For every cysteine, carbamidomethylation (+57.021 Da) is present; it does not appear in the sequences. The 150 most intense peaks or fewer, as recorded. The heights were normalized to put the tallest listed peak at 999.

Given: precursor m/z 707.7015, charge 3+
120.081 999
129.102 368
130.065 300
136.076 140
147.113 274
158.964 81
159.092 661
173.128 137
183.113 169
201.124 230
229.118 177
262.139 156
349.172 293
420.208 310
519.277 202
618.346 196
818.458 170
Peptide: LDVDKLNGDWFSIVVASDK (prob. 90%)
Mods: none
Chemical formula: C96H149N23O31
Calculated monoisotopic mass: 2120.0790 Da
Explained intensity: 83%
Bond coverage: 8 of 18
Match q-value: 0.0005
Measured neutral mass: 2120.083 Da
Cleavage: one end was not made by the enzyme
Residues the ladder does not order: L1-D2, V3-F11, S12-I13
Matched peaks: imm F at 120.081, y1-H2O at 129.102, y1 at 147.113, imm W at 159.092, a2 at 201.124, b2 at 229.118, y2 at 262.139, y3 at 349.172, y4 at 420.208, y5 at 519.277, y6 at 618.346, y8 at 818.458

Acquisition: This one is from Rattus norvegicus. Sample conditions: method: nanoLC-MS/MS, data-dependent acquisition, label-free. Protease used: trypsin.